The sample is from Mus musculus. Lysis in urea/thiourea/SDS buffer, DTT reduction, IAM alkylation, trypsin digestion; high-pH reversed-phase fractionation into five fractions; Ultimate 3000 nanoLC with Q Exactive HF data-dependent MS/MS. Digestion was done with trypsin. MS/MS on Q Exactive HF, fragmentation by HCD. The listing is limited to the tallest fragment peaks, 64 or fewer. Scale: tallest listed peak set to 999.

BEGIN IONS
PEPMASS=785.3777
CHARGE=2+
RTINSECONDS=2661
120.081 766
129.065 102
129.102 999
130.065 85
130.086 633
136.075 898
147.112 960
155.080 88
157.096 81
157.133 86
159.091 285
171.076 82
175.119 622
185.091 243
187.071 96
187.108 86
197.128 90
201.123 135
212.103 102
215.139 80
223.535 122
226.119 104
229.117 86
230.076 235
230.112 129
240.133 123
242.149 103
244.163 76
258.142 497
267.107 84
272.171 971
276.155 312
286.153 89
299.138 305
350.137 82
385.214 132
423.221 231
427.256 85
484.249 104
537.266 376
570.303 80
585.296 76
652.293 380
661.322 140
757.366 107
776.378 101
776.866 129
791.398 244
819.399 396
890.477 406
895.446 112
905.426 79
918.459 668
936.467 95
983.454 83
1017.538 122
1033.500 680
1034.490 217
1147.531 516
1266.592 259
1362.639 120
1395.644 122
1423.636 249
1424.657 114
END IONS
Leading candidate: LRDFESAVN(deam)NFEK, high, 98%
Elemental formula: C69H104N18O24
Mass error: -4.0 ppm
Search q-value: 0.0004
Source protein: Outer dynein arm-docking complex subunit 4 (Odad4, Q9D4B2)
Protein's organism: Mus musculus
Measured neutral mass: 1568.741 Da
Residues the ladder does not order: L1-D3, F4-E5, S6-A7
Peaks accounted for: imm(F) 120.08, y1-H2O 129.10, y1-NH3 130.09, y1 147.11, int N(deam)N 230.08, y2-H2O 258.14, y2 276.16, b3 385.21, y3 423.22, y4 537.27, y5 652.29, b5 661.32, prec-H2O 2+ 776.38, prec-NH3 2+ 776.87, a7 791.40, b7 819.40, b8 918.46, b9 1033.50, b10 1147.53, a12 1395.64, b12 1423.64